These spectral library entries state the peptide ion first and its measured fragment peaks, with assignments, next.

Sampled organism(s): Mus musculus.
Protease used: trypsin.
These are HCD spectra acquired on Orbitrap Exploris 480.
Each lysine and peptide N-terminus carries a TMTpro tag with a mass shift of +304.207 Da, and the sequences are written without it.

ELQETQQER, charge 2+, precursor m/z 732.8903
175.12 39 y1
230.17 8
232.18 4
251.21 4
304.16 4 y2
305.22 5 whole tag
397.19 4
406.27 5 a1
434.26 28 b1
451.32 5
547.35 11 b2
548.38 19
560.28 6 y4
661.33 22 y5
675.40 17 b3
724.38 7 parent-NH3++
790.37 4 y6
804.45 26 b4
887.49 4 b5-H2O
918.44 10 y7
1031.52 34 y8
1033.56 6 b6
1160.56 5
1232.60 5
1233.60 6
1235.61 10
1266.63 4
1286.61 13
1290.62 9
1291.63 12
1292.63 18
1302.64 17
1303.64 85
1304.64 100
1307.65 49
1308.65 54
1309.65 81
1310.65 81
1331.63 7
1334.64 6
Estimated probability: 0.99

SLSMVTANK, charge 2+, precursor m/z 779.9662
230.17 48
232.18 12
305.22 57 whole tag
388.29 24
392.25 71 b1
451.32 53 y1
477.34 9 a2
487.32 10 b2-H2O
505.34 39 b2
564.37 9 a3
565.37 54 y2
574.36 10 b3-H2O
592.37 74 b3
636.41 55 y3
695.41 20 a4
705.40 28 b4-H2O
723.41 100 b4
737.45 72 y4
770.96 12 parent-H2O++
794.48 10 a5
822.48 86 b5
836.52 35 y5
905.52 13 b6-H2O
923.53 48 b6
967.56 22 y6
976.55 12 b7-H2O
994.57 28 b7
1054.60 26 y7
1108.61 21 b8
1167.68 13 y8
1254.71 12
1384.78 14
1387.79 14
1396.80 14
1397.79 25
1398.79 47
1401.80 43
1402.80 64
1403.81 68
1404.80 70
Estimated probability: 0.99

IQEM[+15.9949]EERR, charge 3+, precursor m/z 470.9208
158.09 11 y1-NH3
166.12 28 y2++
175.12 100 y1
193.12 12
195.66 9
230.64 12 y3++
305.22 12 whole tag
331.22 8 y2
336.68 13
390.31 9 a1
396.90 8
406.27 8
418.30 33 b1
420.91 34
437.76 34
443.24 8 y3-NH3
449.59 83 parent-CH4SO+++
534.33 12
546.36 16 b2
572.28 10 y4-NH3
585.30 7
592.81 12
593.31 18
593.81 23
595.31 20
595.82 21
596.32 34
630.29 8
647.41 8 a3
655.32 15
674.42 7
675.40 13 b3
719.39 7
720.39 7
780.38 7
784.37 10
786.40 9
895.39 7
912.42 17
929.45 7 y7-CH4SO
Estimated probability: 0.99

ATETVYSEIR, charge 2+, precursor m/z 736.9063
136.08 27 Imm-Y
158.09 11 y1-NH3
173.15 10
175.12 90 y1
230.17 54
232.18 12
233.18 17
248.20 11
262.15 12
288.21 26 y2
305.22 40 whole tag
348.26 21 a1
376.25 46 b1
388.29 11
451.32 37
508.35 80
590.35 35
623.37 20
624.38 21
672.35 9
707.40 10 b4
719.40 12
719.47 84
754.42 10
806.47 23 b5
867.47 13 y7
883.46 16
923.46 9
965.46 40
1097.56 19 y9
1168.60 9
1185.61 10 b8
1294.65 12
1298.66 12
1310.67 33
1311.67 66
1312.67 77
1315.67 41
1316.68 66
1317.68 100
Estimated probability: 0.99

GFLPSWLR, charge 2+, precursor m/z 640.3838
120.08 71 Imm-F
124.09 10
136.08 54
158.09 22 y1-NH3
159.09 40 Imm-W
175.12 100 y1
183.15 9
230.17 24
232.18 8
233.13 9
233.18 9
245.12 9
271.18 8 y2-NH3
272.14 7
288.21 7 y2
289.16 8
305.22 34 whole tag
371.18 8 internal-PSW
388.29 11
390.31 11
418.30 33
434.26 9
451.32 29
489.34 8
509.31 14 b2
537.96 13
548.74 15
617.40 36
622.40 21 b3
658.37 9 y5
673.41 19
806.48 8 b5
949.55 29
1102.60 11
1103.60 12
1118.63 41
1119.63 71
1120.63 79
1124.64 31
1125.65 33
Estimated probability: 0.95